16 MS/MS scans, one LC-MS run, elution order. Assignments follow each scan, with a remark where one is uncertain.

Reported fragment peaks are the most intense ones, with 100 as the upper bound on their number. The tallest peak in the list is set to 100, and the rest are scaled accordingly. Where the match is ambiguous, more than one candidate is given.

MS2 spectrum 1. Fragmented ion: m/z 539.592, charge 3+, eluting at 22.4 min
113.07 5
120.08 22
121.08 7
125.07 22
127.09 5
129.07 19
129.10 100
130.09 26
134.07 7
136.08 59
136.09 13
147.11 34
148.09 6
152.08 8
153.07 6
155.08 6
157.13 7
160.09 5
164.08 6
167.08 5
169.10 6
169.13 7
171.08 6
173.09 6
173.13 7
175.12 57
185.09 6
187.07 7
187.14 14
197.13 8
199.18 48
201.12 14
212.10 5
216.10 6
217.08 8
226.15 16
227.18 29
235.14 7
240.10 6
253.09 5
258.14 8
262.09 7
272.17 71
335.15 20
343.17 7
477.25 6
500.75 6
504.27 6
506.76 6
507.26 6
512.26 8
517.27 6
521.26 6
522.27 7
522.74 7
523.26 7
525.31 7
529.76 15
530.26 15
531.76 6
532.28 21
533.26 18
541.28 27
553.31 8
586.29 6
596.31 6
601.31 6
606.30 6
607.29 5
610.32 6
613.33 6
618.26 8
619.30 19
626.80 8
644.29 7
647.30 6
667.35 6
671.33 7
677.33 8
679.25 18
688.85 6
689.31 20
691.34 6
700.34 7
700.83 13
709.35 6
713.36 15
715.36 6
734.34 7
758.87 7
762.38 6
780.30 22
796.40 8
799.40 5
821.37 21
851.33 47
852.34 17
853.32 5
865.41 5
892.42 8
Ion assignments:
175.12 → y1
532.28 → y4
619.30 → y5
734.34 → y6
821.37 → y7
343.17 → b3
553.31 → b5
610.32 → b6
667.35 → b7
796.40 → b8
601.31 → y5-H2O
212.10 → b4-NH3++
865.41 → b9-H2O
525.31 → a5
Best match: REGPIGGESDSEEVR 0.90
Modifications: none

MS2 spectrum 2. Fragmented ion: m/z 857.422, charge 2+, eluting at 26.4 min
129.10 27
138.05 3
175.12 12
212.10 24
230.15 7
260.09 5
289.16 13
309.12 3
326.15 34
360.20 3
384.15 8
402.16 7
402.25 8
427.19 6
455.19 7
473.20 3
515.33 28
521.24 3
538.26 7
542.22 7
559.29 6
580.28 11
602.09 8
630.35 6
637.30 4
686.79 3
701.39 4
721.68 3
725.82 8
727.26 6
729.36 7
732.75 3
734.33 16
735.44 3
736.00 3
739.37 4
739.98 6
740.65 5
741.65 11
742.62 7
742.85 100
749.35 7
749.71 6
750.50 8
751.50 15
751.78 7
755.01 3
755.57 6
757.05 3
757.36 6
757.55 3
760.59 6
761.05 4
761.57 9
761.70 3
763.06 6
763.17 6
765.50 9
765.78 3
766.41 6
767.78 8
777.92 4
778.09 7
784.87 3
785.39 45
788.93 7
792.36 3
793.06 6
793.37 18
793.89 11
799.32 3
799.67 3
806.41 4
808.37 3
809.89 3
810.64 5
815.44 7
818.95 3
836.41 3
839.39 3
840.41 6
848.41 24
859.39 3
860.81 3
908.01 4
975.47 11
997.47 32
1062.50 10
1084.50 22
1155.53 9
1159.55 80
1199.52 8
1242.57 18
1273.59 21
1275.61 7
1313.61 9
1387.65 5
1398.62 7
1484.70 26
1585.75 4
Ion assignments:
175.12 → y1
289.16 → y2
402.25 → y3
515.33 → y4
630.35 → y5
701.39 → y6
815.44 → y7
975.47 → y8
1062.50 → y9
1159.55 → y10
580.28 → y10++
1273.59 → y11
637.30 → y11++
1387.65 → y12
1484.70 → y13
742.85 → y13++
1585.75 → y14
793.37 → y14++
230.15 → b2
739.37 → b7
1199.52 → b11
734.33 → y13-NH3++
784.87 → y14-NH3++
538.26 → b5-NH3
848.41 → p-H2O++
212.10 → PN internal
326.15 → PNN internal
427.19 → TPNN internal
Best match: KTPNNPSC[Carbamidomethyl]NADLINR 0.99
Modifications: carbamidomethylation on C8
Probable co-eluting peptide: SDGAAASASPDPEGAAGGAR (2+), giving b3 260.09, y4 360.20, b5 402.16, b6 473.20, y7 559.29, y9 785.39, y11 997.47, y12 1084.50, y13 1155.53, y14 1242.57, y15 1313.61

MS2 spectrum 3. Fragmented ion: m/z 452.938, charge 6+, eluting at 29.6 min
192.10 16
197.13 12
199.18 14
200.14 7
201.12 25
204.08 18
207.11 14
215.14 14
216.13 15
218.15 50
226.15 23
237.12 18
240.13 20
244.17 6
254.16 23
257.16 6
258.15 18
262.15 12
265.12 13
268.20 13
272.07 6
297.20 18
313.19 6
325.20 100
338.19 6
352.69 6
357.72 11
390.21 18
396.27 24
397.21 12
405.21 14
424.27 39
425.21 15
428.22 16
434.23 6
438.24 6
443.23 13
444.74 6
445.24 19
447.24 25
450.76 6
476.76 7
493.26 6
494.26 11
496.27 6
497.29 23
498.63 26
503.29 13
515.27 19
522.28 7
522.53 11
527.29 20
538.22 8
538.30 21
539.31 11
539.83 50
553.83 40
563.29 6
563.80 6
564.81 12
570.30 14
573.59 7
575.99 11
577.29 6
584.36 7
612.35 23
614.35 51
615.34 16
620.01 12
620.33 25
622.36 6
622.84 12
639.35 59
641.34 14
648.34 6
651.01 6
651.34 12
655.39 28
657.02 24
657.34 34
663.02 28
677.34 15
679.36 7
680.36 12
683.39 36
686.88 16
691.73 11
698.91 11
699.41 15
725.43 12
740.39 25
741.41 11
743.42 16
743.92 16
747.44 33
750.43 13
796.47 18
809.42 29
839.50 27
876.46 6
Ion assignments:
218.15 → y2
614.35 → y6
839.50 → y8
698.91 → y13++
747.44 → y14++
498.63 → y14+++
254.16 → b2
325.20 → b3
424.27 → b4
497.29 → b10++
553.83 → b11++
200.14 → y2-H2O
201.12 → y2-NH3
297.20 → a3
396.27 → a4
240.13 → VAS-H2O internal
258.15 → VAS internal
313.19 → PSK internal
397.21 → PIAD internal
428.22 → PSKD internal
527.29 → PSKDV internal
622.36 → PKPIAD internal
Best match: RPAVASARPSILPSKDVKPKPIADAK 0.90
Modifications: none

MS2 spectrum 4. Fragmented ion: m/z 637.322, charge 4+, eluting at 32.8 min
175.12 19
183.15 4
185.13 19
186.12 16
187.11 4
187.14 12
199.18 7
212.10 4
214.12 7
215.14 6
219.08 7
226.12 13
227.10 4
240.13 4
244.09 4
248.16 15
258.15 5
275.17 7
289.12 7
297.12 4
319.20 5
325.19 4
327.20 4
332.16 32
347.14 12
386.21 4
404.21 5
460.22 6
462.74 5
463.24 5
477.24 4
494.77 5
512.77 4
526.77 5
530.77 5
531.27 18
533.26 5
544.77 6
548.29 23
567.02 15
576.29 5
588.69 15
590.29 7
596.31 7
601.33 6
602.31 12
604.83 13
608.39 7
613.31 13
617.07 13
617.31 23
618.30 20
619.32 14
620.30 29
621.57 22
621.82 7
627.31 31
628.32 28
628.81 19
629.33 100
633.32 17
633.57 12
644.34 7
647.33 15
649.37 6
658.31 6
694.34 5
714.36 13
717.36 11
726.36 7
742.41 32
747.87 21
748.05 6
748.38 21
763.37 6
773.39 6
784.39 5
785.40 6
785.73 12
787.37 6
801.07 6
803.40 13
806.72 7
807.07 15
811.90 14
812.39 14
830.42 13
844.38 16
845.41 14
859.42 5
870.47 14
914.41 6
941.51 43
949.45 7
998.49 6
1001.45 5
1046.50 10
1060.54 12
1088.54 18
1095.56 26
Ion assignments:
248.16 → y2
319.20 → y3
998.49 → y8
1095.56 → y9
548.29 → y9++
647.33 → y11++
747.87 → y14++
811.90 → y15++
949.45 → y17++
1046.50 → y19++
806.72 → y22+++
649.37 → b6
325.19 → b6++
462.74 → b8++
526.77 → b9++
627.31 → b12++
726.36 → b14++
694.34 → b19+++
590.29 → y10-NH3++
803.40 → y15-NH3++
226.12 → b2-NH3
618.30 → b12-H2O++
717.36 → b14-H2O++
327.20 → NVL internal
714.36 → PTPFDR internal
748.38 → y14++ 13C
807.07 → y22+++ 13C
Best match: KNVLGHM[Oxidation]QQGGSPTPFDRNFATK 0.99
Modifications: oxidation on M7

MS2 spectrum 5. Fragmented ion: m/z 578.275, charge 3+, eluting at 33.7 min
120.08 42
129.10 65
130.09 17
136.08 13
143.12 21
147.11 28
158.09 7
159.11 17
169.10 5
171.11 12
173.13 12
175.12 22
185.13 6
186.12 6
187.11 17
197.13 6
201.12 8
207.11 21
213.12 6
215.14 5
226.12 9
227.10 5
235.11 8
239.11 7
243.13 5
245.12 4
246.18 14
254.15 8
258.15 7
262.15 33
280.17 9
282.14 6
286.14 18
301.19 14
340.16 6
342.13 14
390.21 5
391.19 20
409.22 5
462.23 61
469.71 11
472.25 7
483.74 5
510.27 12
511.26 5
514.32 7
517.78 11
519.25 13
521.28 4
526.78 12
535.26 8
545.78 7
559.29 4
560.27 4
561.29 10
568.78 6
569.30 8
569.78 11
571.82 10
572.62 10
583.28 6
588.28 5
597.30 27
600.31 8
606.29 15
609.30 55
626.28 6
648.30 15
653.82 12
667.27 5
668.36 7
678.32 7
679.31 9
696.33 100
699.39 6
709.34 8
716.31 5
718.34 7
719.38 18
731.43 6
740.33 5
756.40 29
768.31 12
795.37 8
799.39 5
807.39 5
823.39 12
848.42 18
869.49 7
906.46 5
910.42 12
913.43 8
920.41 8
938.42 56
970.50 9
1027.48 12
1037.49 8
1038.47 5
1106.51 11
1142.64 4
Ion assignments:
175.12 → y1
262.15 → y2
391.19 → y3
462.23 → y4
609.30 → y5
696.33 → y6
910.42 → y8
171.11 → b2
409.22 → b4
510.27 → b5
597.30 → b6
823.39 → b8
938.42 → b9
469.71 → b9++
1037.49 → b10
519.25 → b10++
158.09 → y1-NH3
245.12 → y2-NH3
678.32 → y6-H2O
679.31 → y6-NH3
340.16 → y6-NH3++
254.15 → b3-H2O
920.41 → b9-H2O
1106.51 → b11-H2O
143.12 → a2
569.30 → a6
159.11 → VS-CO internal
169.10 → VS-H2O internal
173.13 → VT-CO internal
187.11 → VS internal
201.12 → VT internal
207.11 → SF-CO internal
227.10 → PE internal
235.11 → SF internal
239.11 → TH internal
342.13 → PED internal
120.08 → imm(F)
Best match: AVTHTSPEDVSFAESR 0.99
Modifications: none
Probable co-eluting peptide: GDIIGVQGNPGK (2+), giving y1 147.11, b3 286.14, y3 301.19, y5 472.25, y6 600.31, y8 756.40

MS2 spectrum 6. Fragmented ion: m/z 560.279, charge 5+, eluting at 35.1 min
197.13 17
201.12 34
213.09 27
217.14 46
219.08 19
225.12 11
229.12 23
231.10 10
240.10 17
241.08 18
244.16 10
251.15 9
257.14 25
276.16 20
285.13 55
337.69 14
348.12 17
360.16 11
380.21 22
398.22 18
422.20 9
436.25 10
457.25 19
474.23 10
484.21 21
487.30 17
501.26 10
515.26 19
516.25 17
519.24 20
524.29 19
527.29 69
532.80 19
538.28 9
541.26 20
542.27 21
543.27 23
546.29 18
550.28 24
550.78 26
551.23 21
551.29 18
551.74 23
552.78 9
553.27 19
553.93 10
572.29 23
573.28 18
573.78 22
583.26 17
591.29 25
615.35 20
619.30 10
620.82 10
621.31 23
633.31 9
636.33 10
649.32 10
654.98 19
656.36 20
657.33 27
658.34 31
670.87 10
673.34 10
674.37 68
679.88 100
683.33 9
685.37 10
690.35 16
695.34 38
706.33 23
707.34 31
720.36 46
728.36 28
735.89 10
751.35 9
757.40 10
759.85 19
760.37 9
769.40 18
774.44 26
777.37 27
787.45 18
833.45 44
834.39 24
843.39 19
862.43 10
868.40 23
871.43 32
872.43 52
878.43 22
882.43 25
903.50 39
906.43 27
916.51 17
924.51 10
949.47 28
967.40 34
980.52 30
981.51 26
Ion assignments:
276.16 → y2
674.37 → y6
337.69 → y6++
787.45 → y7
924.51 → y8
679.88 → y12++
967.40 → b9
484.21 → b9++
656.36 → y6-H2O
670.87 → y12-H2O++
735.89 → y13-NH3++
213.09 → b2-CH4SO
Best match: M[Oxidation]ETKTESSGIETEPTVHHLPLSTEK 0.90
Modifications: oxidation on M1

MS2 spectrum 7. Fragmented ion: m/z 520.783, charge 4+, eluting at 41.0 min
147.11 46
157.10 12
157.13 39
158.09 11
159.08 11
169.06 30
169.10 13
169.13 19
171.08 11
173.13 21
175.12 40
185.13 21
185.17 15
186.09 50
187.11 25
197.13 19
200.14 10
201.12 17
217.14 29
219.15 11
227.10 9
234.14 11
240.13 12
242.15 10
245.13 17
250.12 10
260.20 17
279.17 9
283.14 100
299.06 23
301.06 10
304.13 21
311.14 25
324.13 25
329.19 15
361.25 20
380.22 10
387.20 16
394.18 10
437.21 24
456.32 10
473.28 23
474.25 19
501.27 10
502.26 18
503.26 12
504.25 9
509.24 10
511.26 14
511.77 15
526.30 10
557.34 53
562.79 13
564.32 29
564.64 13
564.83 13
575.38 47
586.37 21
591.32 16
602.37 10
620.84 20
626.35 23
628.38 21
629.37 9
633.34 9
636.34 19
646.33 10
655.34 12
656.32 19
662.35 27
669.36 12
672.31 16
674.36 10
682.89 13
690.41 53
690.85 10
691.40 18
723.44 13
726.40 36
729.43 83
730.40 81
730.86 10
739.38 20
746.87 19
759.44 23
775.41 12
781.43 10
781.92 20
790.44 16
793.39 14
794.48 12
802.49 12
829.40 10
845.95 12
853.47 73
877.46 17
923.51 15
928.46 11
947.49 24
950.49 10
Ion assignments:
175.12 → y1
473.28 → y4
586.37 → y5
723.44 → y6
794.48 → y7
923.51 → y8
526.30 → y9++
626.35 → y11++
682.89 → y12++
726.40 → y13++
790.44 → y14++
185.13 → b2
501.27 → b5
158.09 → y1-NH3
781.43 → y14-H2O++
781.92 → y14-NH3++
845.95 → y15-NH3++
157.13 → a2
Best match: LASTQQSLAEKEAHLANLR 0.99
Modifications: none
Probable co-eluting peptide: DAHIPVVEEHVMGK (3+), giving y1 147.11, b3 324.13, b4 437.21, b6 633.34, y8 928.46

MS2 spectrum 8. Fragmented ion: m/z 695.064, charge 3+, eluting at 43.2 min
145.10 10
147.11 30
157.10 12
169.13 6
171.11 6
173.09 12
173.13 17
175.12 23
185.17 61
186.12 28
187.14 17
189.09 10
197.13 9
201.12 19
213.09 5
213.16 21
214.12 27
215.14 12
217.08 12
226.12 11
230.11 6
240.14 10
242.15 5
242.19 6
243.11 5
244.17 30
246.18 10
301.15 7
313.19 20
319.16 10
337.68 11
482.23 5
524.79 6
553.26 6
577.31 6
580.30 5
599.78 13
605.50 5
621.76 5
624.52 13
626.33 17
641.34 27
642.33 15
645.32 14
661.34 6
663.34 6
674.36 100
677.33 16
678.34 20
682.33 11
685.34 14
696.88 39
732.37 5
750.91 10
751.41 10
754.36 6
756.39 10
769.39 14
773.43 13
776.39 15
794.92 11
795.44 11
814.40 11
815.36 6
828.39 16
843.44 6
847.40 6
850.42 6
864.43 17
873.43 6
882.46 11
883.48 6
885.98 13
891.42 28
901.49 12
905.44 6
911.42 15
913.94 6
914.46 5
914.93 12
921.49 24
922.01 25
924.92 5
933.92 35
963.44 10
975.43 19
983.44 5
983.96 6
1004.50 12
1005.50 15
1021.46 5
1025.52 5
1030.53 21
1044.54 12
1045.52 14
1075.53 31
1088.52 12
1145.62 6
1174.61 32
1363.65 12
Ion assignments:
175.12 → y1
577.31 → y5
674.36 → y6
337.68 → y6++
773.43 → y7
901.49 → y8
1030.53 → y9
750.91 → y13++
921.49 → y16++
242.19 → b2
883.48 → y8-H2O
795.44 → b7-NH3
751.41 → y13++ 13C
Best match: LKNQVTQLKEQVPGFTPR 0.90
Modifications: none

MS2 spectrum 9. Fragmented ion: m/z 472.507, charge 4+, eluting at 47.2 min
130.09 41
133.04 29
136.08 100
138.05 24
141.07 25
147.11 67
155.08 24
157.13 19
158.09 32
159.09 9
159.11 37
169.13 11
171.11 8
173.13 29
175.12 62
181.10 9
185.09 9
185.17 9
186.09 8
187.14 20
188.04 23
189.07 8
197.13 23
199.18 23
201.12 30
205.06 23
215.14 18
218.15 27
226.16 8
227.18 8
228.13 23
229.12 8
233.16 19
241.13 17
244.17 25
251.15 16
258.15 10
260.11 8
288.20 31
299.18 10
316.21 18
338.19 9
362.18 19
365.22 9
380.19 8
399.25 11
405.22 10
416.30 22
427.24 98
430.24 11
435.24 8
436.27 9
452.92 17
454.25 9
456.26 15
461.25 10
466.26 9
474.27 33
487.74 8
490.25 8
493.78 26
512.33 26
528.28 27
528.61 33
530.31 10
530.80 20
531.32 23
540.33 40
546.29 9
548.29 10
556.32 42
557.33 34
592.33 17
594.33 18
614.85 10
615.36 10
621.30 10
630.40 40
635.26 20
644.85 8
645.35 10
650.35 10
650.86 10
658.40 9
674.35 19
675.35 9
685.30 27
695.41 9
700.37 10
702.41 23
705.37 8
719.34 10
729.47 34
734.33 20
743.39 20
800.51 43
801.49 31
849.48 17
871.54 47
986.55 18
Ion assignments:
175.12 → y1
288.20 → y2
416.30 → y3
531.32 → y4
630.40 → y5
729.47 → y6
800.51 → y7
871.54 → y8
436.27 → y8++
530.31 → y10++
594.33 → y12++
674.35 → y13++
299.18 → b3
427.24 → b4
540.33 → b5
158.09 → y1-NH3
399.25 → a4
186.09 → GAG internal
260.11 → AGM internal
133.04 → imm(C(cam))
Best match: RAAQLC[Carbamidomethyl]GAGMAAVVDKIR 0.99
Modifications: carbamidomethylation on C6

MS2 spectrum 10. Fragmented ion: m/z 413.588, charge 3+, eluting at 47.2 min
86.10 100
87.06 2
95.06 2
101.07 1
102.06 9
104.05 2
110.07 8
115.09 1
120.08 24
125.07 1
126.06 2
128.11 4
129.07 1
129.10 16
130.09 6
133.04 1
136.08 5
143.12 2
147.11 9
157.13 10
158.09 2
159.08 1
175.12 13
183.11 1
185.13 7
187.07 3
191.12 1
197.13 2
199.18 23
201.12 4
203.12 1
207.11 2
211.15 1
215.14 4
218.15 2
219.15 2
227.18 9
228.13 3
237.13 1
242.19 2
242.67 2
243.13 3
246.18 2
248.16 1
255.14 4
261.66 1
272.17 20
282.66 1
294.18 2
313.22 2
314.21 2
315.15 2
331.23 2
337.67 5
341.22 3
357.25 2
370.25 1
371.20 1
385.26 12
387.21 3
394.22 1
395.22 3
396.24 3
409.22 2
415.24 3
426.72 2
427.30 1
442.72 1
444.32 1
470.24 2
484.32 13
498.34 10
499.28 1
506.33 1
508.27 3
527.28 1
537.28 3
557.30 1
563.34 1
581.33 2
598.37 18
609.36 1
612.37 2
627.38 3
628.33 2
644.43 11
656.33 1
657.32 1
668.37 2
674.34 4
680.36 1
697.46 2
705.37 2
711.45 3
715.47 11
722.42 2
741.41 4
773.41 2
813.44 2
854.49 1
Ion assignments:
175.12 → y1
272.17 → y2
385.26 → y3
498.34 → y4
627.38 → y5
813.44 → y7
499.28 → y9++
563.34 → y10++
242.19 → b2
313.22 → b3
612.37 → b6
741.41 → b7
371.20 → b7++
854.49 → b8
158.09 → y1-NH3
255.14 → y2-NH3
370.25 → KAIG internal
86.10 → imm(L/I)
102.06 → imm(E)
Best match: IKAIGEELLPR 0.99
Modifications: none
Probable co-eluting peptide: LILEVHQFSR (3+), giving b2 227.18, y3 409.22, y4 537.28, y5 674.34, y6 773.41

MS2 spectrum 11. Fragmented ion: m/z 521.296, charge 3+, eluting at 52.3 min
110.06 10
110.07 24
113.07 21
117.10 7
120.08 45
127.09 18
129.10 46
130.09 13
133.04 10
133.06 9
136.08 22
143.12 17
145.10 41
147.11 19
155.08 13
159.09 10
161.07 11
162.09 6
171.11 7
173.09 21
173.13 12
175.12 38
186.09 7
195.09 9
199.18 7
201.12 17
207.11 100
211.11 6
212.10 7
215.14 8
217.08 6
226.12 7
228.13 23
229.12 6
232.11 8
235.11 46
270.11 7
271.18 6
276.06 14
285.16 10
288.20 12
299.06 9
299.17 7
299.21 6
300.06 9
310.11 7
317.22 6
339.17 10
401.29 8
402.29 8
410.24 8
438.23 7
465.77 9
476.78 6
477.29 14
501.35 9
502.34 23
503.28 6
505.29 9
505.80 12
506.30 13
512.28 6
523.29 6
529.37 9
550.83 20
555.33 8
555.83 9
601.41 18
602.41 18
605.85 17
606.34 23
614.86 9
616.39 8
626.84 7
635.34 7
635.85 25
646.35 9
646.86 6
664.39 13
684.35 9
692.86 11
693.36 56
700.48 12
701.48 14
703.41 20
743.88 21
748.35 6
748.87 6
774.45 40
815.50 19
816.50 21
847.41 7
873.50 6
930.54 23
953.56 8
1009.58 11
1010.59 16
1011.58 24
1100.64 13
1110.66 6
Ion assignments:
147.11 → y1
402.29 → y3
501.35 → y4
616.39 → y5
703.41 → y6
774.45 → y7
930.54 → y9
465.77 → y9++
1100.64 → y11
550.83 → y11++
614.86 → y12++
664.39 → y13++
235.11 → b2
129.10 → y1-H2O
130.09 → y1-NH3
605.85 → y12-H2O++
606.34 → y12-NH3++
207.11 → a2
228.13 → GLG internal
285.16 → VQG internal
299.17 → QGL internal
120.08 → imm(F)
Best match: SFVQGLGVASDVVRK 0.99
Modifications: none

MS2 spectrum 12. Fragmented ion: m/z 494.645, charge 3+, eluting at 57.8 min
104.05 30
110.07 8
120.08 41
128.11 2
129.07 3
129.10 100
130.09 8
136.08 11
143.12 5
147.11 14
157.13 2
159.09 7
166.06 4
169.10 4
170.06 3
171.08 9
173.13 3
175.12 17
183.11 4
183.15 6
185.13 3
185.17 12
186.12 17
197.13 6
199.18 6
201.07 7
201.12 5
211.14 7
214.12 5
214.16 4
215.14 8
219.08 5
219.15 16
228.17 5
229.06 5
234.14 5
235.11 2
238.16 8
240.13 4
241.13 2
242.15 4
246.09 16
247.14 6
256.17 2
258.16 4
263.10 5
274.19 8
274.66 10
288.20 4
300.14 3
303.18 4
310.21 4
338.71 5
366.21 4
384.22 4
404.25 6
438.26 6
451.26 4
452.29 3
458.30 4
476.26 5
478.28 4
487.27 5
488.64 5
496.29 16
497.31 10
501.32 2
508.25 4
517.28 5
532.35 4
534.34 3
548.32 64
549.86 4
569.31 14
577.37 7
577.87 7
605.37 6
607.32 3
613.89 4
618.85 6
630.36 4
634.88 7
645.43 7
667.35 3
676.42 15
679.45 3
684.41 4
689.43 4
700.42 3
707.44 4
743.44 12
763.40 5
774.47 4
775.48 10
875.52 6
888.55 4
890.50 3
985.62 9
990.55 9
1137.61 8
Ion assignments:
175.12 → y1
288.20 → y2
548.32 → y4
274.66 → y4++
676.42 → y5
338.71 → y5++
488.64 → p-H2O+++
104.05 → imm(M)
Best match: KPLIVASPKM[Oxidation]LLR 0.60
Probable co-eluting peptide: MNVFDTELKGLSK (3+), giving y1 147.11, y2 234.14, b2 246.09, y4 404.25, y5 532.35, y7 774.47, y8 875.52, y9 990.55, y10 1137.61

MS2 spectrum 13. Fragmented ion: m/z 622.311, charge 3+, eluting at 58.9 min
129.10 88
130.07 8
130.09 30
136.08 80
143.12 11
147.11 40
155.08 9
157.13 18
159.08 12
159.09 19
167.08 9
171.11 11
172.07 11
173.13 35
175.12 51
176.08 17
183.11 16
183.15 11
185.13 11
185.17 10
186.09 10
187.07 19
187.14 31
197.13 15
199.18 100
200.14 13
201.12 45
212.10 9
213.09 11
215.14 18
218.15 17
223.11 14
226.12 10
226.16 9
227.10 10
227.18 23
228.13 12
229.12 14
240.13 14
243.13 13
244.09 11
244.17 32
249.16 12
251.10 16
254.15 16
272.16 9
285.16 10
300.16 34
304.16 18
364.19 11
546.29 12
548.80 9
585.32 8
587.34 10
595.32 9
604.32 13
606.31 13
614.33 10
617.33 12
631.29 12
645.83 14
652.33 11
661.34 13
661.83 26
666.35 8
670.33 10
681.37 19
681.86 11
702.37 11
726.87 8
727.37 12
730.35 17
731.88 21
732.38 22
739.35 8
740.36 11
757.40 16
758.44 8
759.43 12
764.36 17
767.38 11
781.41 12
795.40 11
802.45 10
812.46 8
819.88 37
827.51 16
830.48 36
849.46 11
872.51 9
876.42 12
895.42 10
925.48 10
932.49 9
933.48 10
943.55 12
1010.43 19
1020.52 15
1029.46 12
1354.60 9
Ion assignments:
175.12 → y1
304.16 → y2
546.29 → y4
764.36 → y6
1010.43 → y8
1354.60 → y11
819.88 → y14++
876.42 → y15++
227.18 → b2
199.18 → a2
Best match: LIGNLSEKDMSMLEER 0.99
Modifications: none

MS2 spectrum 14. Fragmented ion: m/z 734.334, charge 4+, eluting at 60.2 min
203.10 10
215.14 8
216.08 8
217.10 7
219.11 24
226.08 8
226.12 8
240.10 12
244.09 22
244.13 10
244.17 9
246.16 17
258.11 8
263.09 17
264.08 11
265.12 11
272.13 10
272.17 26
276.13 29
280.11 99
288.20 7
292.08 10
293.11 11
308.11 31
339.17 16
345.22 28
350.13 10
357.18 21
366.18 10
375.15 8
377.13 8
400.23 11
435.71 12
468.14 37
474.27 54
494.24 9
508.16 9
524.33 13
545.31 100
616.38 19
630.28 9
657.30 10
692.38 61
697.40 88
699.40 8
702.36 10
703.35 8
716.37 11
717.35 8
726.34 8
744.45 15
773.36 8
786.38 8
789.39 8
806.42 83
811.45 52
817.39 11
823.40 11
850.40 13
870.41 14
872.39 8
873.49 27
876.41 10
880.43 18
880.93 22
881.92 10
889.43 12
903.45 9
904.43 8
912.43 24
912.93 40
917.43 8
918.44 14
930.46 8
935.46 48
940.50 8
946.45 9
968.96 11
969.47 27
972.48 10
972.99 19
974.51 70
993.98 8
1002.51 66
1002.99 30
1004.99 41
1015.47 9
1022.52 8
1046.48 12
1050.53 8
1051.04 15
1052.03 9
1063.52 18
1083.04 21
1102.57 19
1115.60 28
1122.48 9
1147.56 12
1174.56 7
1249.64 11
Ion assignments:
246.16 → y2
345.22 → y3
474.27 → y4
545.31 → y5
692.38 → y6
806.42 → y7
935.46 → y8
1063.52 → y9
717.35 → y12++
889.43 → y15++
876.41 → y22+++
308.11 → b2
468.14 → b3
789.39 → y7-NH3
918.44 → y8-NH3
1046.48 → y9-NH3
880.43 → y15-H2O++
880.93 → y15-NH3++
930.46 → y16-NH3++
1052.03 → y18-NH3++
280.11 → a2
Best match: C[Carbamidomethyl]FC[Carbamidomethyl]MTDDKVDKTLEQQENFAEVAR 0.99
Modifications: carbamidomethylation on C1 and carbamidomethylation on C3

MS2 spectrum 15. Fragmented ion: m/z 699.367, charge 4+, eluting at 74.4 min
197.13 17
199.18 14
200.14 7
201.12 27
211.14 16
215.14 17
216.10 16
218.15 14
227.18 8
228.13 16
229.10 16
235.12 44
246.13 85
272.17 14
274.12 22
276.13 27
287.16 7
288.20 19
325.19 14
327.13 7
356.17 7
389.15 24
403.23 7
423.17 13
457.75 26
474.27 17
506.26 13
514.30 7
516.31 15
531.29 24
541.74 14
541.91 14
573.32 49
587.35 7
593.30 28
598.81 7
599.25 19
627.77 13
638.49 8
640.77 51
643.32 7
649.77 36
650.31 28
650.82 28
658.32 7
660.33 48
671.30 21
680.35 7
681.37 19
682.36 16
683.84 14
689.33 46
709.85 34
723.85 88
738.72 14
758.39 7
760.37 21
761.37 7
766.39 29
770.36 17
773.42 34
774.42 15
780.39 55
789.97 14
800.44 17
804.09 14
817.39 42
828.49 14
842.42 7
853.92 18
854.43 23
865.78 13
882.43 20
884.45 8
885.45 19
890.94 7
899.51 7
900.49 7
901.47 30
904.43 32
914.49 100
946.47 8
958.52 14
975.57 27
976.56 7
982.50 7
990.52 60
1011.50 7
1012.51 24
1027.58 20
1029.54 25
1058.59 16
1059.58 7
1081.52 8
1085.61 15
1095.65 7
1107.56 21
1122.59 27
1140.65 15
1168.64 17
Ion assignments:
218.15 → y2
914.49 → y8
457.75 → y8++
1027.58 → y9
514.30 → y9++
1140.65 → y10
201.12 → b2
200.14 → y2-H2O
Best match: SLC[Carbamidomethyl]TYFSDKDPGGLLLLPEKNDLAK 0.90
Modifications: carbamidomethylation on C3
Probable co-eluting peptide: SGAFGHLFRPDNFIFGQSGAGNNWAK (4+), giving b3 216.10, y6 689.33, y7 760.37, y8 817.39, y9 904.43

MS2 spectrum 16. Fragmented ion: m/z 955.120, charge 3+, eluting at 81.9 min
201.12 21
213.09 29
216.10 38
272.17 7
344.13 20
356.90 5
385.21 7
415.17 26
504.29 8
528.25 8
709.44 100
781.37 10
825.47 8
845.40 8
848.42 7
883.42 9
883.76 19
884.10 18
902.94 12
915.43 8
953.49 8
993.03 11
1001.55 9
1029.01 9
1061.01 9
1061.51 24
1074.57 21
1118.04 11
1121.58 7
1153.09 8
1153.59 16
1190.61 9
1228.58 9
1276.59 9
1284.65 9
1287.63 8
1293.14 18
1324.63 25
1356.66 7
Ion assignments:
709.44 → y6
953.49 → y8
1228.58 → y10
1356.66 → y11
845.40 → y14++
1061.01 → y18++
1153.09 → y20++
1324.63 → y23++
883.42 → y23+++
216.10 → b2
1029.01 → y18-CH4SO++
344.13 → PDM internal
415.17 → PDMA internal
528.25 → PDMAI internal
883.76 → y23+++ 13C
1153.59 → y20++ 13C
Best match: SQPDMAIM[Oxidation]AVNSFVKDC[Carbamidomethyl]EDPNPLIR 0.85; or SQPDM[Oxidation]AIMAVNSFVKDC[Carbamidomethyl]EDPNPLIR 0.05
The doubt is over which residue is modified.
Modifications: oxidation on M8 and carbamidomethylation on C17

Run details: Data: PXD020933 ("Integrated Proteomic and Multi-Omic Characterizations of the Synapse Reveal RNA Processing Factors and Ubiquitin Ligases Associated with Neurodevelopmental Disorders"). The study covers Homo sapiens and Mus musculus. Sample conditions: strain: hiPSC-derived induced neurons; material: induced neurons; time: 3 weeks; extract: postsynaptic density fraction. Protein digestion was performed with trypsin. Note that the data were acquired on Q Exactive with HCD fragmentation.